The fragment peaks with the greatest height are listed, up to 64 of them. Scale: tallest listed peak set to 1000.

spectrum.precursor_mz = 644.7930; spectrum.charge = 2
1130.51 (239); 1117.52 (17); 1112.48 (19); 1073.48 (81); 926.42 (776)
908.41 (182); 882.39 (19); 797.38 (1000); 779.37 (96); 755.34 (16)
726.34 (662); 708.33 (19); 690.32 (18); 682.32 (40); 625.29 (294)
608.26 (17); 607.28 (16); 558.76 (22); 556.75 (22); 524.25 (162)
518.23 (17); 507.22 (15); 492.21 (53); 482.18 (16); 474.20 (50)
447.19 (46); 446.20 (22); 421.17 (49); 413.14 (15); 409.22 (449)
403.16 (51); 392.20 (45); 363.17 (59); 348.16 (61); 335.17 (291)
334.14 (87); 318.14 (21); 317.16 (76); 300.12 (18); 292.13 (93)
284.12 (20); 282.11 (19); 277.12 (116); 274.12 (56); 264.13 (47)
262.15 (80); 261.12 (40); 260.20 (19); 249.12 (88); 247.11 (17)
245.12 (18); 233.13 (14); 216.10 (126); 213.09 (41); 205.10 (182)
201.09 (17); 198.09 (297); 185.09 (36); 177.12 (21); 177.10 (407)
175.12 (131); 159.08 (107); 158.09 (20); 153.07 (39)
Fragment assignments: 175.12 = y1 +R, 262.15 = y2 +S, 409.22 = y3 +F, 524.25 = y4 +D, 625.29 = y5 +T, 726.34 = y6 +T, 797.38 = y7 +A, 926.42 = y8 +E, 1073.48 = y9 +F, 1130.51 = y10 +G, 159.08 = b2 +AS, 216.10 = b3 +G, 363.17 = b4 +F, 492.21 = b5 +E, 158.09 = y1-NH3, 245.12 = y2-NH3, 392.20 = y3-NH3, 507.22 = y4-NH3, 607.28 = y5-H2O, 608.26 = y5-NH3, 708.33 = y6-H2O, 779.37 = y7-H2O, 908.41 = y8-H2O, 556.75 = y10-H2O++, 198.09 = b3-H2O, 474.20 = b5-H2O, 335.17 = a4, 177.10 = GF-CO internal, 201.09 = EA internal, 205.10 = GF internal, 249.12 = FE-CO internal, 274.12 = SGF-H2O internal, 277.12 = FE internal, 292.13 = SGF internal, 334.14 = GFE internal, 348.16 = FEA internal, 421.17 = SGFE internal
Plausible peptides:
1. ASGFEATTDFSR, probability 99%
Modified residues: none
Formula: C55H81N15O21
Theoretical neutral mass: 1287.5731 Da
Error: -1.3 ppm
Matched intensity: 90%
Measured neutral mass: 1287.571 Da

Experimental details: Taxon: Pseudomonas aeruginosa PAO1. Experimental condition: material: cells; medium: M9 minimal medium; time: 16 h (mid-log phase). Proteins were digested with trypsin. The instrument in this experiment was Q Exactive.